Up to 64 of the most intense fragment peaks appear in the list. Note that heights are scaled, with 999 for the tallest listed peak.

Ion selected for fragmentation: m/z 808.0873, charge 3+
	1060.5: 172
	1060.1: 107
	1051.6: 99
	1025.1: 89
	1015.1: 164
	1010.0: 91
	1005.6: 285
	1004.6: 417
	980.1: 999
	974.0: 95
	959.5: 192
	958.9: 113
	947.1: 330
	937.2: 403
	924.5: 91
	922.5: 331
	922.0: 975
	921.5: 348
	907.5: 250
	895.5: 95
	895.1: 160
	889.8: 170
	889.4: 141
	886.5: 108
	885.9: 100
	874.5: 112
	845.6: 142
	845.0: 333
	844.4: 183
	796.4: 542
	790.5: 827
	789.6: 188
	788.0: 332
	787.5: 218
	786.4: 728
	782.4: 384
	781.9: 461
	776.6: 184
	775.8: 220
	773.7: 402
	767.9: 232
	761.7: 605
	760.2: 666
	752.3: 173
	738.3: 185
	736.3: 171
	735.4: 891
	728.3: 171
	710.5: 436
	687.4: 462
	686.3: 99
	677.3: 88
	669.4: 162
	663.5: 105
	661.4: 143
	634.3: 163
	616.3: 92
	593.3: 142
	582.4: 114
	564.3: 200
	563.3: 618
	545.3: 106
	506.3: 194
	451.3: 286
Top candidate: [TMTpro]-MVAGLLDPASDELATAGTTER
Reliability: 0.99
Other possibilities: none found
Monoisotopic mass: 2421.2382 Da
Error: +0.8 ppm
Protein's organism: Streptomyces formicae
Neutral mass: 2421.240 Da
Assigned peaks: y4 506.3; y5 563.3; y6 634.3; y7 735.4; y11(2+) 582.4; y13(2+) 661.4; b4 663.5; b6 889.8; b7 1004.6; b12(2+) 752.3; b14(2+) 844.4; b15(2+) 895.1; b19(2+) 1060.1; y5-H2O 545.3; y5 M+1 564.3; y7 M+1 736.3; b7 M+1 1005.6

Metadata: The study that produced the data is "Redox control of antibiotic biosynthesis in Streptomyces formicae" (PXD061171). Taxon: Streptomyces formicae. Conditions of this sample: material: whole-cell biomass; medium: SFM agar; time: 5 days growth. Protein digestion was performed with trypsin. The spectra come from Orbitrap Eclipse, and fragmentation was by CID. Fragments were measured at unit resolution, so match them within 0.5 m/z.